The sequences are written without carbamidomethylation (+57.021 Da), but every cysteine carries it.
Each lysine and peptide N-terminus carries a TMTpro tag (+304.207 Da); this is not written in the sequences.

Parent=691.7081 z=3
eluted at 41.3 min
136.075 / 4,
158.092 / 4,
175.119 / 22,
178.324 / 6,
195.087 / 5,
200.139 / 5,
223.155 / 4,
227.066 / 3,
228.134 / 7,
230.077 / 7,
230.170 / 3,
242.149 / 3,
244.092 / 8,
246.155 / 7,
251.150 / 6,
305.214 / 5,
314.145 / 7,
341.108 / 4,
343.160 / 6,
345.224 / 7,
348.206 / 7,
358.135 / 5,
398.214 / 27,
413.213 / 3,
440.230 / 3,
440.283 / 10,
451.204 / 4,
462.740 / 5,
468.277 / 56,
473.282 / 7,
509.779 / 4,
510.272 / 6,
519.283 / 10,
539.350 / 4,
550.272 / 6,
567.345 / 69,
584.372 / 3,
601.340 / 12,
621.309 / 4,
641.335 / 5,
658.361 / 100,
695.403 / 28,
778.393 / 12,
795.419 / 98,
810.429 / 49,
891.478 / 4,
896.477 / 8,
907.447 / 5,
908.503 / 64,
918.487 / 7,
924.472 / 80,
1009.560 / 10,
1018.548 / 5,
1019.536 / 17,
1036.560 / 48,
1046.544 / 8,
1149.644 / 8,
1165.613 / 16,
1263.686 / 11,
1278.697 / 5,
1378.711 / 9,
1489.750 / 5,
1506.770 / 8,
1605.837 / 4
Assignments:
175.12  y1
246.16  y2
345.22  y3
473.28  y4
601.34  y5
658.36  y6
795.42  y7
398.21  y7++
908.50  y8
1036.56  y9
1149.64  y10
1263.69  y11
1378.71  y12
1506.77  y13
1605.84  y14
468.28  b1
567.35  b2
695.40  b3
810.43  b4
924.47  b5
1165.61  b7
1278.70  b8
158.09  y1-NH3
641.34  y6-NH3
778.39  y7-NH3
891.48  y8-NH3
510.27  y9-NH3++
1489.75  y13-NH3
907.45  b5-NH3
1019.54  b6-H2O
440.28  a1
539.35  a2
896.48  a5
195.09  internal HG
200.14  internal VQ-CO
223.16  internal LH-CO
228.13  internal VQ
230.08  internal DN
242.15  internal IQ
244.09  internal QD
251.15  internal LH
314.15  internal GQQ
343.16  internal VQD
358.14  internal QDN
413.21  internal GQQV
451.20  internal HGQQ
136.08  immonium Y
305.21  tag ion
Likeliest peptide: YVQDNIQLHGQQVAR
Estimated confidence: very high, 99%
PTMs: only the fixed ones; Molecular formula: C84[13C]7H146N26[15N]2O27; Calculated mass: 2072.1088 Da; Mass error: -3.0 ppm; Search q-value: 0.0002; Taxon: Homo sapiens

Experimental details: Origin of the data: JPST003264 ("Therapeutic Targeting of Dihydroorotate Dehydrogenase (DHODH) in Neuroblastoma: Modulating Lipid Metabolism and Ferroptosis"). The sample derives from Homo sapiens. Sample details: strain: SK-N-BE(2)C; material: cells; medium: DMEM with 10% fetal bovine serum; mixed conditions: Regorafenib vs DMSO vehicle, DHODH shRNA knockdown vs LacZ control; fraction: fraction 7. The digestion used trypsin. Acquisition: HCD on Orbitrap Fusion Lumos.